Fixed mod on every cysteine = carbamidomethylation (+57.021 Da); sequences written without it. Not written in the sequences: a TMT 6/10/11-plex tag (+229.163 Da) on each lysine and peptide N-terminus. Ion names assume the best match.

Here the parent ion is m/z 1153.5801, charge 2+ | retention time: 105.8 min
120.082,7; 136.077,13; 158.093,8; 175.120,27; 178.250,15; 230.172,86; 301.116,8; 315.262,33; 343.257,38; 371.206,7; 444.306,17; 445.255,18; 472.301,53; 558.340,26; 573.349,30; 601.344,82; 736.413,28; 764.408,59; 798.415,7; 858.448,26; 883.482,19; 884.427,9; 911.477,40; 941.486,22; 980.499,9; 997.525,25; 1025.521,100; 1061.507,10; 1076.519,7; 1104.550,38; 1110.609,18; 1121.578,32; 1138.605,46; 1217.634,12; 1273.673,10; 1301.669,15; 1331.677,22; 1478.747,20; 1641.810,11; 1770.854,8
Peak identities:
- y1, 175.120
- y4, 445.255
- y5, 558.340
- y8, 858.448
- b1, 343.257
- b2, 472.301
- b3, 601.344
- b4, 764.408
- b5, 911.477
- b6, 1025.521
- b7, 1138.605
- b8, 1301.669
- y1-NH3, 158.093
- y9-CH4SO, 941.486
- y10-CH4SO, 1104.550
- y11-CH4SO, 1217.634
- y12-CH4SO, 1331.677
- y13-CH4SO, 1478.747
- y14-CH4SO, 1641.810
- y15-CH4SO, 1770.854
- b7-NH3, 1121.578
- a1, 315.262
- a2, 444.306
- a3, 573.349
- a4, 736.413
- a5, 883.482
- a6, 997.525
- a7, 1110.609
- a8, 1273.673
- GNE internal, 301.116
- Imm-F, 120.082
- Imm-Y, 136.077
- tag ion, 230.172
Best hit: LEEYFNIYM[+15.9949]GNEIAQAR
Conf.: confident, 99%
Formula: C100[13C]4H157N24[15N]O32S; Matched intensity: 94%; Backbone bonds with an ion: 12 of 16; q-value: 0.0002; From protein: NADH-quinone oxidoreductase subunit D (nuoD, Q24UB8); Location: 187-203; Protein's organism: Desulfitobacterium hafniense; Neutral mass: 2305.146 Da; Stretches of unproven order: G10-E12, A14-A16

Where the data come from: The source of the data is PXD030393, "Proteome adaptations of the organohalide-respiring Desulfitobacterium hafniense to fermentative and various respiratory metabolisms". This sample is of Desulfitobacterium hafniense DCB-2 origin. Protease for the digest: trypsin. Data were collected with HCD fragmentation on Orbitrap Fusion Lumos.